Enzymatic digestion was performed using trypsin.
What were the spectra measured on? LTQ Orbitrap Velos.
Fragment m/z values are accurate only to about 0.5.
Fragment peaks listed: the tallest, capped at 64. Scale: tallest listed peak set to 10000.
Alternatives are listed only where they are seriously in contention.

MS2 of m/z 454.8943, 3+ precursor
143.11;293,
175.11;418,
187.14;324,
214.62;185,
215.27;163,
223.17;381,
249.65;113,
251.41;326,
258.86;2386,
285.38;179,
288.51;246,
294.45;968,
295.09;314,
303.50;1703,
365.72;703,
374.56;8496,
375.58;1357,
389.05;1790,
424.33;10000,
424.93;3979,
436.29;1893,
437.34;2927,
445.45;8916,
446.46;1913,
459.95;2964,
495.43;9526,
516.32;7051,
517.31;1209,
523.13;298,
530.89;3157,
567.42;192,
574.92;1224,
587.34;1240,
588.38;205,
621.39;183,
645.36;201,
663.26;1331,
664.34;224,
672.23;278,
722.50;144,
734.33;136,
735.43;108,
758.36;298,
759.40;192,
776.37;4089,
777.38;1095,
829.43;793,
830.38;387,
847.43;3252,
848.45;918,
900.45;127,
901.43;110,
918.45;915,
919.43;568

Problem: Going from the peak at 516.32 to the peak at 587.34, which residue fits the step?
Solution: The two peaks differ by 71.02; this matches alanine (A), residue mass 71.04.

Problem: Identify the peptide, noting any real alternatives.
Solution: TLM[+15.9949]DADLAAAAQR - very high

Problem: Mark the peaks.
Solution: 175.11: y1, 445.45: y4, 223.17: y4²⁺, 516.32: y5, 258.86: y5²⁺, 587.34: y6, 294.45: y6²⁺, 574.92: y11²⁺, 663.26: b6, 776.37: b7, 389.05: b7²⁺, 847.43: b8, 424.33: b8²⁺, 918.45: b9, 459.95: b9²⁺, 495.43: b10²⁺, 530.89: b11²⁺, 645.36: b6-H2O, 758.36: b7-H2O, 829.43: b8-H2O, 187.14: a2, 446.46: y4 isotope, 517.31: y5 isotope, 588.38: y6 isotope, 664.34: b6 isotope, 777.38: b7 isotope, 830.38: b8-H2O isotope, 848.45: b8 isotope, 919.43: b9 isotope